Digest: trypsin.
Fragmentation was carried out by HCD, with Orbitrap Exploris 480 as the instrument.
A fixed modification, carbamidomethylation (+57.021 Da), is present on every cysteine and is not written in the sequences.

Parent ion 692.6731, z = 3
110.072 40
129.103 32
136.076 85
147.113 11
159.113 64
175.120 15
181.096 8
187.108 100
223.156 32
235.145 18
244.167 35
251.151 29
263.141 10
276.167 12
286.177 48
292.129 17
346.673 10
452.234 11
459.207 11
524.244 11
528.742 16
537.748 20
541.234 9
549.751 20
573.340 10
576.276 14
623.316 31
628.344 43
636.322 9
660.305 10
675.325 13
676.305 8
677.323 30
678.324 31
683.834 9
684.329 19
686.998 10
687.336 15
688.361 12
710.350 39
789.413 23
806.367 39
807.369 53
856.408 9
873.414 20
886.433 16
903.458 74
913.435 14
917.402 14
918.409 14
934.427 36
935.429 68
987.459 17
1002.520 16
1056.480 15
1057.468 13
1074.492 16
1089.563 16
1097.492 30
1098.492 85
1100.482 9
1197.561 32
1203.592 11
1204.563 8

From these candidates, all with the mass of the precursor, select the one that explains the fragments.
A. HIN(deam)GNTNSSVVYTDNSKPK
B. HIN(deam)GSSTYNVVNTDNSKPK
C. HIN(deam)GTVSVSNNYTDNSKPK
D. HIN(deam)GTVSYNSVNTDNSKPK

D, namely HIN(deam)GTVSYNSVNTDNSKPK. How many b and y ions does each candidate match? 7 for A, 12 for B, 11 for C and 20 for D.

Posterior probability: 85%
Matched peaks: 187.108 is int VS | 136.076 is immonium Y | 903.458 is y8 | 159.113 is int VS-28 | 110.072 is immonium H | 710.350 is b7 | 244.167 is y2 | 223.156 is a2 | 129.103 is y1-18 | 623.316 is b6 | 251.151 is b2 | 789.413 is y7 | 873.414 is b8 | 537.748 is b10^2 | 987.459 is b9 | 1002.520 is y9 | 1089.563 is y10 | 528.742 is b10-18^2 | 886.433 is y8-17 | 1074.492 is b10 | 687.336 is precursor-17^3 isotope | 1056.480 is b10-18 | 913.435 is y17^2 | 675.325 is y12-17^2 | 1057.468 is b10-17 | 688.361 is y6 | 147.113 is y1 | 1203.592 is y11 | 524.244 is b5 | 452.234 is y8^2 | 346.673 is b7-18^2 | 686.998 is precursor-17^3 | 573.340 is y5 | 683.834 is y12^2